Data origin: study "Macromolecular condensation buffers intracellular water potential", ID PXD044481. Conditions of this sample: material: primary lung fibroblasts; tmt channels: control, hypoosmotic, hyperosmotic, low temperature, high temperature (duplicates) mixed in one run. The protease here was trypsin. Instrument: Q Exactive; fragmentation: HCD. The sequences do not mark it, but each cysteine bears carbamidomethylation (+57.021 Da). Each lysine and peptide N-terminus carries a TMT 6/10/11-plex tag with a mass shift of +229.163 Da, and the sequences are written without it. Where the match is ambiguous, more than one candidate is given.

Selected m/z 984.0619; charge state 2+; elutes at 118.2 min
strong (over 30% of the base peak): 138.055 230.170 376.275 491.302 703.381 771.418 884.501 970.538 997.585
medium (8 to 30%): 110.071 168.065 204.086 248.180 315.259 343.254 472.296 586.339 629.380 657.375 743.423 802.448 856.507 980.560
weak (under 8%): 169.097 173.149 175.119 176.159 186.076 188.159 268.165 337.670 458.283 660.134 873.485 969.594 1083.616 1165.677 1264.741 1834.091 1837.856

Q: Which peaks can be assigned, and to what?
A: y1 = 376.275, y2 = 491.302, y4 = 703.381, y5 = 802.448, y6 = 873.485, y7 = 970.538, y8 = 1083.616, b1 = 343.254, b2 = 472.296, b3 = 586.339, b4 = 657.375, b5 = 771.418, b6 = 884.501, b7 = 997.585, b9 = 1165.677, b10 = 1264.741, b7-NH3 = 980.560, a1 = 315.259, a4 = 629.380, a5 = 743.423, a6 = 856.507, a7 = 969.594, internal PA = 169.097, internal PAV = 268.165, cleaved tag = 230.170

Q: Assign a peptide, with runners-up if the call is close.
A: IENANLIPAVPDDK (0.99)

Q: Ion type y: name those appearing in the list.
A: y1, y2, y4, y5, y6, y7 and y8.

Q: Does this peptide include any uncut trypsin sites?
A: None.

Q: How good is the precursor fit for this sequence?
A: Using the theoretical m/z of 984.0643, one obtains an error of -2.5 ppm.

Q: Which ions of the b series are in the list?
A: b1, b2, b3, b4, b5, b6, b7, b9 and b10.